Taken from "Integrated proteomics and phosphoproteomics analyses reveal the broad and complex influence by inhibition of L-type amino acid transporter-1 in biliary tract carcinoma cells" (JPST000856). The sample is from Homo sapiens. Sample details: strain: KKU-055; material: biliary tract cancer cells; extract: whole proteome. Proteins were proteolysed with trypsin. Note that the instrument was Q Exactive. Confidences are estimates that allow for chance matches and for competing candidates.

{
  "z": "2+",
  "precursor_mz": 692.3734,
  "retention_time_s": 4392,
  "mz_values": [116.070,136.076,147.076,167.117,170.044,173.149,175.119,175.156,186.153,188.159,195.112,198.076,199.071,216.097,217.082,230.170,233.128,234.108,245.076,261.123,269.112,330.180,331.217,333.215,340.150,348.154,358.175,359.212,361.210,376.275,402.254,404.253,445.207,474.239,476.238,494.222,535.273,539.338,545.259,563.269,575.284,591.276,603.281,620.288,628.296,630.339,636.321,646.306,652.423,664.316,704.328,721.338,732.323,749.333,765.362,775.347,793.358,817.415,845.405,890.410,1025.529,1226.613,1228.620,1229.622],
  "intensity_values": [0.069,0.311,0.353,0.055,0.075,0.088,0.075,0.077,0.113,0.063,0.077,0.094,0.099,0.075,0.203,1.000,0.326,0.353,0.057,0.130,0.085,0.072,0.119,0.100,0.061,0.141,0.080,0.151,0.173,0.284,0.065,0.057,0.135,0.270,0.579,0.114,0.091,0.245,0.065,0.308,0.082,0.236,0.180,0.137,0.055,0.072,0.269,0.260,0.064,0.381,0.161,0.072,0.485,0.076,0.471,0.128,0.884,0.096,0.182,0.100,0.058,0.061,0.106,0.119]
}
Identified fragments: 376.275 (y1+) | 539.338 (y2+) | 652.423 (y3+) | 1025.529 (y6+) | 359.212 (b1+) | 474.239 (b2+) | 603.281 (b3+) | 732.323 (b4+) | 845.405 (b5+) | 331.217 (a1+) | 575.284 (a3+) | 704.328 (a4+) | 817.415 (a5+) | 136.076 (Y immonium) | 230.170 (cleaved tag)
Suggested sequence: (+229.16)-EDEEIYK(+229.16), 99%
Modifications: a TMT 6/10/11-plex tag on the N-terminus and a TMT 6/10/11-plex tag on K7
Elemental formula: C56[13C]8H100N10[15N]2O21
Theoretical neutral mass: 1382.7335 Da
Matched intensity: 32%
Protein match: Menin (MEN1, O00255)
Protein's organism: Homo sapiens
Observed mass: 1382.732 Da
Residues whose order the peaks leave open: none